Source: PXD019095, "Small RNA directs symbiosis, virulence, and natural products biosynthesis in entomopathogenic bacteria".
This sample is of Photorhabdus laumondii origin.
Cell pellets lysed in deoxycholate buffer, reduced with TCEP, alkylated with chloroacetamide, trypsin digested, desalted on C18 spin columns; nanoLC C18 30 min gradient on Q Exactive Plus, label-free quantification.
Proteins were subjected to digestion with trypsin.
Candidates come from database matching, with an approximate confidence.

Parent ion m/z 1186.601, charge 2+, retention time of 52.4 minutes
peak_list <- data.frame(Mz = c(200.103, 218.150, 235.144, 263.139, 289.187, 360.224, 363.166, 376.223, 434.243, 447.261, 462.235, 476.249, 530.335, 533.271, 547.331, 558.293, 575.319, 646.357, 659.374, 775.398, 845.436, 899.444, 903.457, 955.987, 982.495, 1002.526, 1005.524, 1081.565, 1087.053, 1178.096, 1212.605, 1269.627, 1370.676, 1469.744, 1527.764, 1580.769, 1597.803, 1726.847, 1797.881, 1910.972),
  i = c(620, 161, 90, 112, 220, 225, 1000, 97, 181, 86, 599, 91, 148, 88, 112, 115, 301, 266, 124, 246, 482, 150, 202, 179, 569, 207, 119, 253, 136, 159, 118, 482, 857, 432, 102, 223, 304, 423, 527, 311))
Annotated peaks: 218.150 [y2 +AK] | 289.187 [y3 +A] | 360.224 [y4 +A] | 530.335 [y6 +GL] | 659.374 [y7 +E] | 845.436 [y9 +GE] | 982.495 [y10 +H] | 1081.565 [y11 +V] | 1212.605 [y12 +M] | 1269.627 [y13 +G] | 1370.676 [y14 +T] | 1469.744 [y15 +V] | 1597.803 [y16 +Q] | 1726.847 [y17 +E] | 1797.881 [y18 +A] | 899.444 [y18^2+] | 1910.972 [y19 +L] | 955.987 [y19^2+] | 1005.524 [y20^2+ +V] | 1087.053 [y21^2+ +Y] | 200.103 [b2 +AQ] | 363.166 [b3 +Y] | 462.235 [b4 +V] | 575.319 [b5 +L] | 646.357 [b6 +A] | 775.398 [b7 +E] | 903.457 [b8 +Q] | 1002.526 [b9 +V] | 1527.764 [b14] | 1580.769 [y16-17] | 558.293 [b5-17] | 434.243 [a4] | 547.331 [a5] | 1178.096 [prec-17^2+] | 235.144 [int(YV-28)] | 263.139 [int(YV)] | 376.223 [int(YVL)] | 447.261 [int(YVLA)]
Best candidate: AQYVLAEQVTGMVHGEEGLAAAK
Posterior probability: 0.99
Formula: C103H166N28O34S | Intensity explained: 98% | Species: Photorhabdus laumondii | Residues whose order the peaks leave open: A1-Q2, G15-E16, G18-L19, A22-K23